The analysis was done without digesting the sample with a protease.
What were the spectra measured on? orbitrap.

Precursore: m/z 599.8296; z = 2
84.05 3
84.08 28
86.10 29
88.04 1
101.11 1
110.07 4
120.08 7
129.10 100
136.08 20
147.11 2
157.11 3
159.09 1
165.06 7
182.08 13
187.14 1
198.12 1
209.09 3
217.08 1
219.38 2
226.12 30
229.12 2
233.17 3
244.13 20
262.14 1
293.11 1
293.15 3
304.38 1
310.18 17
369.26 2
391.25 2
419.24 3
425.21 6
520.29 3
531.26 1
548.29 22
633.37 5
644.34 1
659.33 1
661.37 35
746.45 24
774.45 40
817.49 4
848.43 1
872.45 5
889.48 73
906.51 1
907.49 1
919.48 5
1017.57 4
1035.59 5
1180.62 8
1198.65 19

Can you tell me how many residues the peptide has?
It has 9 residues.

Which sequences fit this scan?
- RYVELLDKY: 99%

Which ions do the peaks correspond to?
b7 (889.48), b6 (774.45), b5 (661.37), immonium L/I (86.10), immonium K-NH3 (84.08), a6 (746.45), b4 (548.29), internal DK (244.13), immonium Y (136.08), precursor (1198.65), y2 (310.18), y1 (182.08), y3 (425.21), a5 (633.37), b7-NH3 (872.45), b8 (1017.57), y2-NH3 (293.15), b3 (419.24), y4-H2O (520.29), immonium E-H2O (84.05), a3 (391.25), internal VE (229.12), immonium K (101.11), b5-NH3 (644.34), b4-NH3 (531.26), immonium D (88.04)

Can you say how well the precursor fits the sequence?
Theory gives m/z 599.8270; the error is then +4.4 ppm.